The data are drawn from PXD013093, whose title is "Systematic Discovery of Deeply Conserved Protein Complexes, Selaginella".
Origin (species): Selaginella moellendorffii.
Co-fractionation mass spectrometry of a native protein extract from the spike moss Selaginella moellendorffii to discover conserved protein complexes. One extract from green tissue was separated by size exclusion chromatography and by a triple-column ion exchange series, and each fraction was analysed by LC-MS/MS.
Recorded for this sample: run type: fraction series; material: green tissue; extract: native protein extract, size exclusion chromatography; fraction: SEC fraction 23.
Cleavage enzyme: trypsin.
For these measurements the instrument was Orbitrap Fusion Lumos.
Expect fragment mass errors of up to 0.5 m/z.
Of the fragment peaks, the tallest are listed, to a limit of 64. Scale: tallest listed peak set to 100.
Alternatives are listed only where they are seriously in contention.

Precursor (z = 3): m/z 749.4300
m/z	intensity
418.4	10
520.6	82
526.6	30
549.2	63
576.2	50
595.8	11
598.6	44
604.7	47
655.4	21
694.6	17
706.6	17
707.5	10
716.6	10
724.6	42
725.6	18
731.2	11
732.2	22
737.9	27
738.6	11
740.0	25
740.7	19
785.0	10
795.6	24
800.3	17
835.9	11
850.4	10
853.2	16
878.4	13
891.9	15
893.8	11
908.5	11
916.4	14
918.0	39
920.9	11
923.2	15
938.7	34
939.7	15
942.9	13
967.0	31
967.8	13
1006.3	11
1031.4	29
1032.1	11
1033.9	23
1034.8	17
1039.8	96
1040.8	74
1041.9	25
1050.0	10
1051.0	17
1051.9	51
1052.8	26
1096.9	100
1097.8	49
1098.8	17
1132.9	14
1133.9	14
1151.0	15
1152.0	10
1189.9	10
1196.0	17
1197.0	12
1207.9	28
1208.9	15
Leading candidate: ELGIETVPVLVGPFTYLSLAK
Certainty: confident
Modifications: none | Chemical formula: C107H172N22O30 | Error: +3.2 ppm | Matched intensity: 65% | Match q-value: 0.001 | Residues the ladder does not order: E1-I4, T6-V9, Y16-L17, S18-K21
Explained peaks:
y4	418.4
y9²⁺	520.6
b10²⁺	526.6
y10²⁺	549.2
b11²⁺	576.2
y11²⁺	598.6
b12²⁺	604.7
y6	694.6
b7-H2O	724.6
b7-H2O isotope	725.6
y7	795.6
y16²⁺	853.2
y17²⁺	918.0
b9	938.7
b9 isotope	939.7
y8	942.9
y9	1039.8
y9 isotope	1040.8
b10	1051.9
b10 isotope	1052.8
y10	1096.9
y10 isotope	1097.8
b11	1151.0
b11 isotope	1152.0
y11	1196.0
y11 isotope	1197.0
b12	1207.9
b12 isotope	1208.9